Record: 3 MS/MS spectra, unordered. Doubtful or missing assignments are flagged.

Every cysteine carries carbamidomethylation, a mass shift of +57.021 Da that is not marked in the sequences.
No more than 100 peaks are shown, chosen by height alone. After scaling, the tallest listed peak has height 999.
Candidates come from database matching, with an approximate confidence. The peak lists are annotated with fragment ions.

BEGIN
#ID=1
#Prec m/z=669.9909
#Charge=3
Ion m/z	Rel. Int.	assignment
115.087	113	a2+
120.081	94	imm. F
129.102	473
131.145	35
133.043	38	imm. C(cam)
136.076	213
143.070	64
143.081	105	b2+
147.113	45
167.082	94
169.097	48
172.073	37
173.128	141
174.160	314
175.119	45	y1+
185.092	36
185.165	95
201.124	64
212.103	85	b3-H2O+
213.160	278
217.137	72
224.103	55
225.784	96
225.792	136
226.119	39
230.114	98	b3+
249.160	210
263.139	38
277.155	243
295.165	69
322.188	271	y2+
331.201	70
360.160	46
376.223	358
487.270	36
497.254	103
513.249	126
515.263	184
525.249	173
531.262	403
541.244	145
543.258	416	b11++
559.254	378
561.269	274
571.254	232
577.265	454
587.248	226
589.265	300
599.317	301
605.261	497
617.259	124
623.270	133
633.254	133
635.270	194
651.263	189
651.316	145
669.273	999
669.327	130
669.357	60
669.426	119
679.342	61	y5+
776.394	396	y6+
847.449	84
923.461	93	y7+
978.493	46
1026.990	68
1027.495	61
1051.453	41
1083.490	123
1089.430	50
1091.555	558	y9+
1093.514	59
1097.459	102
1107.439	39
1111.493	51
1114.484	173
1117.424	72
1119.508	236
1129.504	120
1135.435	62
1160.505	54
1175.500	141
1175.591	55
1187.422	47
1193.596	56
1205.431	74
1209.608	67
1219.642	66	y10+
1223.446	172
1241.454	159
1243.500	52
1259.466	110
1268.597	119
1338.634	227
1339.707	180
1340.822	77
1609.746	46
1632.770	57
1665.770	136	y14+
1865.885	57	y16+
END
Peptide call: AASLGCNN[+0.9840]KPAFPELDFR
Probability: 50%
Alternative assignments: AASLGCN[+0.9840]NKPAFPELDFR - 45%

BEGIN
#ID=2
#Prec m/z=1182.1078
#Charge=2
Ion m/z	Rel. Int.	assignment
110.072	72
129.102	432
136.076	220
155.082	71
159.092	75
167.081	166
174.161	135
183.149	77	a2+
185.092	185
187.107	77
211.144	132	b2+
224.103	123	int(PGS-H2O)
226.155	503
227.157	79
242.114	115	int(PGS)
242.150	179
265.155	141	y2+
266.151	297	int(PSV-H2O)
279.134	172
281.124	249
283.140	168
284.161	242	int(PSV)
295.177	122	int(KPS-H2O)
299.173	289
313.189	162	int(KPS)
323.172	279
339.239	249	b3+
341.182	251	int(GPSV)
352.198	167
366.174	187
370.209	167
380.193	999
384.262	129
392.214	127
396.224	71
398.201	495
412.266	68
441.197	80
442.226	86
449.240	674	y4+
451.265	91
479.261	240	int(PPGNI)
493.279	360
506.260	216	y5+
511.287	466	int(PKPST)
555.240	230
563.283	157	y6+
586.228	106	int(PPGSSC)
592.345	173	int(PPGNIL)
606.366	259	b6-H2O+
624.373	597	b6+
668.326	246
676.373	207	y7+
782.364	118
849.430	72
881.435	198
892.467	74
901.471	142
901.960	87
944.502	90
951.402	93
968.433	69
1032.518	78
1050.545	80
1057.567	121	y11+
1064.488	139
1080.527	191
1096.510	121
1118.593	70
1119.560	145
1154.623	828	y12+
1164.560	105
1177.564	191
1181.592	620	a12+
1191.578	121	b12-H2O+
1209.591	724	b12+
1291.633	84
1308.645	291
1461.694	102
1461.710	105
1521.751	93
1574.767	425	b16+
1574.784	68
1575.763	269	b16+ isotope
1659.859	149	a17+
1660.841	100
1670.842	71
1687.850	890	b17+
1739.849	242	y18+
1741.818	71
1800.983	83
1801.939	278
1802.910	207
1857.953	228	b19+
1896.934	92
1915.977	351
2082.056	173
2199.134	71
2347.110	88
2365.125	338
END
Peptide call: IPKPSTPPGSSCPPGNILGGPSVF
Probability: 90%
Share of listed intensity explained: 45%

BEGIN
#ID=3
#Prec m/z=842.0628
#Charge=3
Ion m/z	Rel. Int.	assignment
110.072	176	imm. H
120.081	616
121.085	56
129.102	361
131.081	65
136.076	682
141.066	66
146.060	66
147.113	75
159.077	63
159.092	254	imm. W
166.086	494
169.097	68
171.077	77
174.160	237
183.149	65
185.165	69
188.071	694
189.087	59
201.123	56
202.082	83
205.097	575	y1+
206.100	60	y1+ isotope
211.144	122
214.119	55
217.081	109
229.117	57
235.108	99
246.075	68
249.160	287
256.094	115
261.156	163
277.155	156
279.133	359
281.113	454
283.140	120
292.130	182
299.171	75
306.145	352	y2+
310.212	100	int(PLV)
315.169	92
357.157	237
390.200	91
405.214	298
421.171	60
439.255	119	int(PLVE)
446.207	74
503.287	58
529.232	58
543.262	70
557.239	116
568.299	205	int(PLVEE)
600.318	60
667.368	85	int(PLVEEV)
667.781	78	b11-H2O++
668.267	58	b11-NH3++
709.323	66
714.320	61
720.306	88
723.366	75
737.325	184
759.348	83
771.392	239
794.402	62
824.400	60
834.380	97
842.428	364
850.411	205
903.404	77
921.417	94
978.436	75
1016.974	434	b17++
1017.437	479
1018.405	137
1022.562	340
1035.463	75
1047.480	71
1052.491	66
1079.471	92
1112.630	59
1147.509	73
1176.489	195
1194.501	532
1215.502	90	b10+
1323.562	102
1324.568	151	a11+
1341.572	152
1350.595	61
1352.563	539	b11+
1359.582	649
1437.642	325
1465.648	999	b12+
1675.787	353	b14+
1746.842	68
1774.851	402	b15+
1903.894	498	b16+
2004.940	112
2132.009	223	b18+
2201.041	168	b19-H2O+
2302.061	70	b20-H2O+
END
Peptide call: MQNERENDPTHIPLVEEVSTW
Probability: 99%
Share of listed intensity explained: 32%

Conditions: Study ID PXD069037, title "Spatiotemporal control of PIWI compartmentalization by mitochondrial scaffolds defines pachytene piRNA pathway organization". Source organism: Mus musculus. Digestion of the proteins employed trypsin. The experiment used Q Exactive as its mass spectrometer. Fragments with a clear isotope pattern were recalculated as singly charged ions.